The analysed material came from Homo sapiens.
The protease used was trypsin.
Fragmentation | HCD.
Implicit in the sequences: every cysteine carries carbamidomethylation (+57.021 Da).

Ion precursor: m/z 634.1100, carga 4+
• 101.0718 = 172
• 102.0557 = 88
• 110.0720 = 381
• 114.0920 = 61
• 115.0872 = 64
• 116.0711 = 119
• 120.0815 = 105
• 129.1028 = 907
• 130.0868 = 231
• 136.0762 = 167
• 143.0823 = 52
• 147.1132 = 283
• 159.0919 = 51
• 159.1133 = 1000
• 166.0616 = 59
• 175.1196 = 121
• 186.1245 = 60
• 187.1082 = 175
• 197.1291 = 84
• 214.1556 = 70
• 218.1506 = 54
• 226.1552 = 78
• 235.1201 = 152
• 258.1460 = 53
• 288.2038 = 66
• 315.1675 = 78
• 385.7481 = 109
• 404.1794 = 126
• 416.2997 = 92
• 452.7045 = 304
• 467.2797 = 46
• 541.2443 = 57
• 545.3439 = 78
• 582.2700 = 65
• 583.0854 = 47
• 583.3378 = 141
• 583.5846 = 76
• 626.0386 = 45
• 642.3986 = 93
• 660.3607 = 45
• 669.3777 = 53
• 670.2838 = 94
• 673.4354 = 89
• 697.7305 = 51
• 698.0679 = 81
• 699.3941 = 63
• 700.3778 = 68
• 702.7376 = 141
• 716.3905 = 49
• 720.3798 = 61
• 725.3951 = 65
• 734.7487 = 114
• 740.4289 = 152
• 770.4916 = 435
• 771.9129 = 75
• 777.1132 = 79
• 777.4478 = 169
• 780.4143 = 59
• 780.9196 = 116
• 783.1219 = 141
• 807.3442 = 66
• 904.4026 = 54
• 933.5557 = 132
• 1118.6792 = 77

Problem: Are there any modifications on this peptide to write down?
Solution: No, none.

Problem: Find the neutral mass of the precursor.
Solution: By the relation M = (m/z − 1.00728) × 4, M is 2532.411 Da.

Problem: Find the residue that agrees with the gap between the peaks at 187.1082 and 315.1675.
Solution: They sit 128.0593 apart, and that matches glutamine (Q) (residue mass 128.0586).

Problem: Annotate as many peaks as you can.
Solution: 159.1133 (a2), 129.1028 (y1-H2O), 770.4916 (y6), 147.1132 (y1), 130.0868 (y1-NH3), 187.1082 (b2), 101.0718 (imm Q), 136.0762 (imm Y), 740.4289 (y18+++), 583.3378 (y14+++), 783.1219 (y19+++), 702.7376 (y17+++), 933.5557 (y7), 385.7481 (y6++), 416.2997 (y3), 673.4354 (y5), 102.0557 (imm E), 545.3439 (y4), 315.1675 (b3), 226.1552 (internal PK), 1118.6792 (y9), 699.3941 (b12-H2O++), 186.1245 (internal GK), 258.1460 (internal EK), 467.2797 (y7++), 626.0386 (y15+++)

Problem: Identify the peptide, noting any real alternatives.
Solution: SVQLTEKRMDKVGKYPKELRK
ID confidence: confident, 99%

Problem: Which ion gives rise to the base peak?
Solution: Identity of m/z 159.1133: a2 - the first 2 residues (SV), charge 1+, minus CO.

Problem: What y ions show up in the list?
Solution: y1, y3, y4, y5, y6, y7, y9, y14, y15, y17, y18 and y19.